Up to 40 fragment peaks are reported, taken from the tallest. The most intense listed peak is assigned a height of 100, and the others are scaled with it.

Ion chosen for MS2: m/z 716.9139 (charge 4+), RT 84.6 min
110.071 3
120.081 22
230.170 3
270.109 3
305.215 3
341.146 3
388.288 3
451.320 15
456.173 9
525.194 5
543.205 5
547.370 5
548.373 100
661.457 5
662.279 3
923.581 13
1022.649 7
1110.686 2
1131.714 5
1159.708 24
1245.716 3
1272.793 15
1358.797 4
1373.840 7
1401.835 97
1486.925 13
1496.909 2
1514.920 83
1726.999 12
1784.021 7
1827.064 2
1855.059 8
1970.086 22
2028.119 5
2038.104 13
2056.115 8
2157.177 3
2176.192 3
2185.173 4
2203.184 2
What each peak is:
451.320 y1 +K(tmtpro)
548.373 y2 +P
661.457 y3 +I
923.581 b3 +(tmtpro)-AK(tmtpro)D
1022.649 b4 +V
1159.708 b5 +H
1272.793 b6 +L
1401.835 b7 +E
1514.920 b8 +I
1726.999 b10 +PD
1784.021 b11 +G
1855.059 b12 +A
1970.086 b13 +D
1496.909 b8-H2O
1131.714 a5
1373.840 a7
1486.925 a8
1827.064 a12
270.109 int. PDG
341.146 int. PDGA
456.173 int. PDGAD
543.205 int. PDGADS
110.071 imm H
120.081 imm F
305.215 intact tag
Top candidate: (tmtpro)-AK(tmtpro)DVHLEIPDGADSFIPK(tmtpro) - 0.99
Matched intensity: 88%
Bond coverage: 13 of 17
Species: Rattus norvegicus
Observed mass: 2863.626 Da
Order not fixed by the main ion series: A1-D3, P9-D10, S14-F15

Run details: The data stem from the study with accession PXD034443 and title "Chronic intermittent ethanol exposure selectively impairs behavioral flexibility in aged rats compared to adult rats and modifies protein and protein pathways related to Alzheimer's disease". The material is from Rattus norvegicus. Recorded for this sample: material: hippocampus; time: young adult (8 weeks old at start); tmt mix: ethanol gavage and water gavage rats; fraction: 4. Peptides were produced with trypsin as the protease. The spectra were recorded on Q Exactive HF.